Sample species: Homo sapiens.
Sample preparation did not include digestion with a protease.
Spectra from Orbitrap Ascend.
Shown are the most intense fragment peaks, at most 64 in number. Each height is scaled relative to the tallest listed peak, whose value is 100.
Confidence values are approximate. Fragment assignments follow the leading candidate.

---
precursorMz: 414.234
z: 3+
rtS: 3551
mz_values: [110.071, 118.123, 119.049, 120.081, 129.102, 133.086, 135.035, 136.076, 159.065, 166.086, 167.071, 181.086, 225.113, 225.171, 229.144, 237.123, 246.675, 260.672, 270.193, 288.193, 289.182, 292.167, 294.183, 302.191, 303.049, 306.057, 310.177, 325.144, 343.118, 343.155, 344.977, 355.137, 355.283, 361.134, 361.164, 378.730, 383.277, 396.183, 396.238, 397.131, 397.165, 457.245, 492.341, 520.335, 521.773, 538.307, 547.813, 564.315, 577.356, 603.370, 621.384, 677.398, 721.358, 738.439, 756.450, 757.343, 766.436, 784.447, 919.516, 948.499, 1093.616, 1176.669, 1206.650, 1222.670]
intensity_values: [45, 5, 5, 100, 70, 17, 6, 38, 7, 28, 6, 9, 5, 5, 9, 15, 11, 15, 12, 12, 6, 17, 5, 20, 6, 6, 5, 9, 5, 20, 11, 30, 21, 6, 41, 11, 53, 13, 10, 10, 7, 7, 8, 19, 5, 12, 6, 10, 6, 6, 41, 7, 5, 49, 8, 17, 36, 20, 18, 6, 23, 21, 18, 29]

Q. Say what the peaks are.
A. y1 +F at 166.09 | y2 +K at 294.18 | y3 +Y at 457.25 | y5 +TY at 721.36 | b2 +RI at 270.19 | b3 +L at 383.28 | b4 +H at 520.34 | b4^2+ at 260.67 | b5 +T at 621.38 | b6 +Y at 784.45 | b8^2+ +YK at 538.31 | b5-18 at 603.37 | b5-18^2+ at 302.19 | b6-18 at 766.44 | a3 at 355.28 | a4 at 492.34 | a6 at 756.45 | YK internal at 292.17 | imm(H) at 110.07 | imm(F) at 120.08 | imm(Y) at 136.08

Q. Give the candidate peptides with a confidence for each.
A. RILHTYYKF
Chance of being right: 0.99

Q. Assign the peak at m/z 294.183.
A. The ion observed at m/z 294.183 is y2. It represents the last 2 residues (KF), charge 1+.